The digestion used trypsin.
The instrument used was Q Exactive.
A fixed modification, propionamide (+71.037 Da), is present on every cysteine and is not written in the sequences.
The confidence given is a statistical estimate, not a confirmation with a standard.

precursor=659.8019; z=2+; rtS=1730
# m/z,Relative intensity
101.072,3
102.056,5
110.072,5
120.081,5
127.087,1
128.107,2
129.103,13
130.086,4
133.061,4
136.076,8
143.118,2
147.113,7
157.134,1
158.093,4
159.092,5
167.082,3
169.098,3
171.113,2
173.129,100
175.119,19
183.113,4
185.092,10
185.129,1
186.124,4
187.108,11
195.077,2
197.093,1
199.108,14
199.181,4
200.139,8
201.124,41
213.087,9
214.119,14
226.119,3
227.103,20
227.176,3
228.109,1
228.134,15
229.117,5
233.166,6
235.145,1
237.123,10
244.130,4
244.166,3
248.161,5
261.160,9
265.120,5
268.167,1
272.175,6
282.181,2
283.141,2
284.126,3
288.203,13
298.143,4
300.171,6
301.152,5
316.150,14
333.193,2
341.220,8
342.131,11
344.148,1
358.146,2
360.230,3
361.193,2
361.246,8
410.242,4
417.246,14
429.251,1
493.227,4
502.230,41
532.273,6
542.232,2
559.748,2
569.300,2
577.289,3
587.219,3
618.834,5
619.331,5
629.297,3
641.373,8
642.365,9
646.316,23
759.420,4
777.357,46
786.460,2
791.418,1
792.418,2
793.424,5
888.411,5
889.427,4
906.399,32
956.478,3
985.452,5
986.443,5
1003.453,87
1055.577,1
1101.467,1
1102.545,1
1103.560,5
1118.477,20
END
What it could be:
  SLDPEMNDELR (near certain)
Modifications: none; Calculated monoisotopic mass: 1317.5871 Da; Backbone bonds with an ion: 9 of 10; Specificity: one end was not made by the enzyme; Order taken from the database: S1-L2
What each peak is: a2 = 173.129; y8 = 1003.453; y6 = 777.357; b2 = 201.124; y8^2 = 502.230; y7 = 906.399; y5 = 646.316; int(PE) = 227.103; y9 = 1118.477; y1 = 175.119; b3 = 316.150; int(PE-CO) = 199.108; y3 = 417.246; y2 = 288.203; int(DPE) = 342.131; int(DP-CO) = 185.092; int(DP) = 213.087; y4 = 532.273; int(LD) = 229.117; Imm-E = 102.056; y8-H2O^2 = 493.227; b3-H2O = 298.143; y1-NH3 = 158.093; b2-H2O = 183.113; int(PEM) = 358.146; y9^2 = 559.748